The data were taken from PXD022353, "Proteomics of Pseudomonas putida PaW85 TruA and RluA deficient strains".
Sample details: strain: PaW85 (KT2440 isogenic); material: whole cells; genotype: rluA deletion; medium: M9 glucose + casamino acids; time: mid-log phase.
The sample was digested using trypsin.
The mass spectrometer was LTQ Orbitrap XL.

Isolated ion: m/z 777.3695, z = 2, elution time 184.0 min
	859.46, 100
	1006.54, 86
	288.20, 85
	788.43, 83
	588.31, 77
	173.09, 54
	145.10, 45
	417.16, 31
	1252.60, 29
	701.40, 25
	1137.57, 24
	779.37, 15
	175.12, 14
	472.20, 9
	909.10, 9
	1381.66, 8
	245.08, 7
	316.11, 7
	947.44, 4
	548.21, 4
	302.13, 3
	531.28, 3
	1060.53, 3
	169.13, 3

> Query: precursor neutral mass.
From (m/z − 1.00728) × 2 we get 1552.724 Da.

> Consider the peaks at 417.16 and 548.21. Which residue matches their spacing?
Measured gap 131.05 versus residue mass 131.04: a match to methionine (M).

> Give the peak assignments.
  145.10 a2
  173.09 b2
  175.12 y1
  245.08 int. ED
  288.20 y2
  302.13 b3
  316.11 int. AED
  417.16 b4
  531.28 y5
  548.21 b5
  588.31 y6
  701.40 y7
  788.43 y8
  859.46 y9
  1006.54 y10
  1137.57 y11
  1252.60 y12
  1381.66 y13

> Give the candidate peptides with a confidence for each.
TAEDMFASLGAGDLR - 0.99